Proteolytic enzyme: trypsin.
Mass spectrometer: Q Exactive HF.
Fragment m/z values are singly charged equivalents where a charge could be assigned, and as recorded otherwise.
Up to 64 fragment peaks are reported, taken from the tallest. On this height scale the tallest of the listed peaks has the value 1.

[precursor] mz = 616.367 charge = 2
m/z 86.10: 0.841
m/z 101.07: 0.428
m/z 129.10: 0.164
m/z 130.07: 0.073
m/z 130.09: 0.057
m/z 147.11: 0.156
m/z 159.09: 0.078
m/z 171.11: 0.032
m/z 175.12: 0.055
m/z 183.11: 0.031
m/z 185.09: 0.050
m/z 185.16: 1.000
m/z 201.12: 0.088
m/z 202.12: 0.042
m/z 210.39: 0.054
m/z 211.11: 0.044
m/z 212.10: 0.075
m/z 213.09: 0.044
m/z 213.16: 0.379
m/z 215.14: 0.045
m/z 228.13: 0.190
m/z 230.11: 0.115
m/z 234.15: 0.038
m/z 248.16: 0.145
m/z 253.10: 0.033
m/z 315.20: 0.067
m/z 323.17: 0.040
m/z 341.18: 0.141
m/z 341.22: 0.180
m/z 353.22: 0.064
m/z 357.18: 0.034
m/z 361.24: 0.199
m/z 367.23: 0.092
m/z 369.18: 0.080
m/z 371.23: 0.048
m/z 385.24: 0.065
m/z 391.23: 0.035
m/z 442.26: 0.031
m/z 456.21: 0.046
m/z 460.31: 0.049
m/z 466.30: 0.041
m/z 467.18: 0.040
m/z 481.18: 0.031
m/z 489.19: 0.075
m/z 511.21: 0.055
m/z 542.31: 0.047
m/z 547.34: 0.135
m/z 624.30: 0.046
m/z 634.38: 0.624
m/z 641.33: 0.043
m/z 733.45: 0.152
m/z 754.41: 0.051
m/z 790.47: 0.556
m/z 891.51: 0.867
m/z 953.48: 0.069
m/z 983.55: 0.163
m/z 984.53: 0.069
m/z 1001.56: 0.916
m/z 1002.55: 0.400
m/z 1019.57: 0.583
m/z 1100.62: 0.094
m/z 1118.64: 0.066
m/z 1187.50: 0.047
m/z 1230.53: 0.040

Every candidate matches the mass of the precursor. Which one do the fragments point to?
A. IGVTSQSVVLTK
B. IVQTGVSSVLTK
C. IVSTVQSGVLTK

Answer: B, IVQTGVSSVLTK. b and y ions matched: 7 for A, 14 for B and 7 for C.

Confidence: near certain
Identified fragments: a(2) = 185.16, y(10)-H2O = 1001.56, y(9) = 891.51, imm(L/I) = 86.10, y(6) = 634.38, y(10) = 1019.57, y(8) = 790.47, imm(Q) = 101.07, y(10)-NH3 = 1002.55, b(2) = 213.16, y(3) = 361.24, internal-VQ = 228.13, b(3) = 341.22, y(1)-H2O = 129.10, y(1) = 147.11, y(7) = 733.45, y(2) = 248.16, y(5) = 547.34, internal-QT = 230.11, y(11)-H2O = 1100.62, internal-QT-H2O = 212.10, y(11) = 1118.64, y(1)-NH3 = 130.09, b(8)-H2O = 754.41, y(4) = 460.31, internal-LT = 215.14, internal-QT-CO = 202.12, b(4) = 442.26